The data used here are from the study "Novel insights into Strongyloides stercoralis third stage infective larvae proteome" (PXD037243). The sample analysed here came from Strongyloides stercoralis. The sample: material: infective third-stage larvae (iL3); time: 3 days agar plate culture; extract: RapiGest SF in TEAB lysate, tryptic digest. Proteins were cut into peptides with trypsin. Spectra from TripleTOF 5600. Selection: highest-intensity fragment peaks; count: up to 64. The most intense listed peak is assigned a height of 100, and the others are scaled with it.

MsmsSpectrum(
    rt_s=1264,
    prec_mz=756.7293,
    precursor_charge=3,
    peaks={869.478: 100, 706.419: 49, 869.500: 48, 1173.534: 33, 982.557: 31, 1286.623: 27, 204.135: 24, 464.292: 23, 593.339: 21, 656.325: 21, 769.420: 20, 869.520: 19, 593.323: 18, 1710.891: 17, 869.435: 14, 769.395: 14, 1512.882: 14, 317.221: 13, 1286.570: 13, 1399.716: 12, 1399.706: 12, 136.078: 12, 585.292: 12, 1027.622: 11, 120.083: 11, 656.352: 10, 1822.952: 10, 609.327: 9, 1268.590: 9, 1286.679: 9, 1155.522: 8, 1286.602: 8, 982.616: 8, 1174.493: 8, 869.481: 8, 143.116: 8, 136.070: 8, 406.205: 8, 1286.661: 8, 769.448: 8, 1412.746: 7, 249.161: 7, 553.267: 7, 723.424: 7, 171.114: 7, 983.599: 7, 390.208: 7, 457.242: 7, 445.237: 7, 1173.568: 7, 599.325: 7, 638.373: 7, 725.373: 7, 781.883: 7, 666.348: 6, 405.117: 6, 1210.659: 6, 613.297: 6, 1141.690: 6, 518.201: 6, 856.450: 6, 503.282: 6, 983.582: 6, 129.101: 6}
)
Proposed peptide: AVVGEEALSSDDLLYLEFLGK (prob. 99%)
Mods: none
Calculated mass: 2267.1573 Da
Precursor error: +3.9 ppm
From protein: Vacuolar proton pump subunit B (A0A0K0ESL1)
Organism: Strongyloides stercoralis
Order not fixed by the main ion series: A1-V2, V3-E6, S10-D11, G20-K21
Fragment ions: 120.083 is immonium F, 136.078 is immonium Y, 143.116 is a2, 171.114 is b2, 204.135 is y2, 317.221 is y3, 390.208 is int. LEF, 464.292 is y4, 553.267 is int. YLEF, 585.292 is b6, 593.323 is y5, 656.325 is b7, 706.419 is y6, 769.420 is b8, 856.450 is b9, 869.478 is y7, 982.557 is y8, 1155.522 is b12-18, 1173.534 is b12, 1210.659 is y10, 1268.590 is b13-18, 1286.602 is b13, 1399.706 is b14, 1412.746 is y12